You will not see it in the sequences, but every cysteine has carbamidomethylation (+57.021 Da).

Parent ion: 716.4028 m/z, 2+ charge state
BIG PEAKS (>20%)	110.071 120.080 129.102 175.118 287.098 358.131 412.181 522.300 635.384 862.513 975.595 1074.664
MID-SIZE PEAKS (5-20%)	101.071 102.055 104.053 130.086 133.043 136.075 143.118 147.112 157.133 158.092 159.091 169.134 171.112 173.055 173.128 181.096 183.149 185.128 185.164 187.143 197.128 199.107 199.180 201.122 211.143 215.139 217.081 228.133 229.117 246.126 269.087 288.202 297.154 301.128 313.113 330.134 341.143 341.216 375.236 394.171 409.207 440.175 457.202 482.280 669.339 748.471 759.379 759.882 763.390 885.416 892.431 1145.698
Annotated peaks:
* 120.08 = immonium F
* 143.12 = AV-CO internal
* 158.09 = y1-NH3
* 171.11 = AV internal
* 173.06 = b2
* 173.13 = SL-CO internal
* 175.12 = y1
* 201.12 = SL internal
* 228.13 = LN internal
* 269.09 = b3-H2O
* 287.10 = b3
* 288.20 = y2
* 341.22 = LNL internal
* 358.13 = b4
* 375.24 = y3
* 440.18 = b5-NH3
* 457.20 = b5
* 522.30 = y4
* 635.38 = y5
* 748.47 = y6
* 862.51 = y7
* 975.60 = y8
* 1074.66 = y9
* 1145.70 = y10
Best hit: DGNAVLNLLFSLR 99%
Elemental formula: C64H106N18O19; Calculated monoisotopic mass: 1430.7882 Da; Precursor mass error: +2.0 ppm; Share of listed intensity explained: 57%; Backbone bonds with an ion: 11 of 12; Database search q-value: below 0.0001; Source protein: Tyrosine 3-monooxygenase (Th, P24529); Species: Mus musculus; Measured neutral mass: 1430.791 Da

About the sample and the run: The sample was prepared from Mus musculus. The sample: genotype: wild type. For digestion, trypsin was used. The instrument in this experiment was Q Exactive Plus; ions were fragmented by HCD.